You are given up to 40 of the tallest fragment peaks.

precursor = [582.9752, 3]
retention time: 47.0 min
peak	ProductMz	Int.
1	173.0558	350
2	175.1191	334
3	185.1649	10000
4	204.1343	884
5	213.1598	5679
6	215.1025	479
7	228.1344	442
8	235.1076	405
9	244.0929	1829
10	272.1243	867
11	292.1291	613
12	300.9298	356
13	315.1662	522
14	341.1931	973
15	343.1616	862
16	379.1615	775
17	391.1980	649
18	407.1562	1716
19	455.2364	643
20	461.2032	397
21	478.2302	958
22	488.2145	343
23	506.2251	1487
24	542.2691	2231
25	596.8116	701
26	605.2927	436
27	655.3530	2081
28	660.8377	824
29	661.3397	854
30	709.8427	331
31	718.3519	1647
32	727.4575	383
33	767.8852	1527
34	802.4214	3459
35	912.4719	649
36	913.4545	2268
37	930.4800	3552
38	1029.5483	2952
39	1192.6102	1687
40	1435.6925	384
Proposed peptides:
1) VLVDGAYVQFLSNHGK (0.99)
PTMs: none
Chemical formula: C80H123N21O23
Mass error: -3.6 ppm
Explained intensity: 90%
Bond coverage: 12 of 15
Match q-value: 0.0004
Stretches of unproven order: V1-L2, G5-A6, G15-K16
Fragment matches: internal-DG at 173.0558 | a2 at 185.1649 | y2 at 204.1343 | b2 at 213.1598 | internal-VD at 215.1025 | internal-VQ at 228.1344 | internal-AY at 235.1076 | internal-DGA at 244.0929 | internal-VDG at 272.1243 | internal-GAY at 292.1291 | internal-LSN at 315.1662 | y3 at 341.1931 | internal-VDGA at 343.1616 | internal-YVQ at 391.1980 | internal-DGAY at 407.1562 | y4 at 455.2364 | y5 at 542.2691 | y10²⁺ at 596.8116 | y6 at 655.3530 | y12²⁺ at 660.8377 | y12²⁺+i at 661.3397 | y13-NH3²⁺ at 709.8427 | y13²⁺ at 718.3519 | y14²⁺ at 767.8852 | y7 at 802.4214 | y8-H2O at 912.4719 | y8-NH3 at 913.4545 | y8 at 930.4800 | y9 at 1029.5483 | y10 at 1192.6102 | y13 at 1435.6925

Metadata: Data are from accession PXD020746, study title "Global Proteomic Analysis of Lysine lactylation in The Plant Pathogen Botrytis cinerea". Recorded for this sample: organism: Botrytis cinerea; strain: B05.10; material: mycelium; genotype: wild type; medium: YEPD; extract: anti-lactyllysine enriched tryptic peptides. The digestion used trypsin. Instrument = Q Exactive HF; fragmentation = HCD.